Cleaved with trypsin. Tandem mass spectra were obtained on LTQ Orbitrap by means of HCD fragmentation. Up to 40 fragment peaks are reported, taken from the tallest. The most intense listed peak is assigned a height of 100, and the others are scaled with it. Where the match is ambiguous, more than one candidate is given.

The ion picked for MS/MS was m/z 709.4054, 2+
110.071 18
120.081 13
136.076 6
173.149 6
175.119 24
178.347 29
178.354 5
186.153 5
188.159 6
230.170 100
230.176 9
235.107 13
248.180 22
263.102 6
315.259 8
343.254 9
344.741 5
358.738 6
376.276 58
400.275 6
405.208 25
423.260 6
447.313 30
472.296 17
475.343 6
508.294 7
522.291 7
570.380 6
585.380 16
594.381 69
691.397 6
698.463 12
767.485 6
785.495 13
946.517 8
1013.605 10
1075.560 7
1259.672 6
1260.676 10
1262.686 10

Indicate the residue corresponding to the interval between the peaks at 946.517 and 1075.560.
Delta = 129.043; match: glutamate (E) (residue mass 129.043).

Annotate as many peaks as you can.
{"y1": 175.119, "tag ion": 230.170, "a1": 315.259, "b1": 343.254, "y3": 405.208, "b2": 472.296, "b3": 585.380, "b4": 698.463, "b5-H2O": 767.485, "b5": 785.495, "y8": 946.517, "b7": 1013.605, "y9": 1075.560}

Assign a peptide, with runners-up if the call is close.
[TMT6plex]-LELLSIDTER [99%]

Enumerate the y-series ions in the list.
y1, y3, y8 and y9.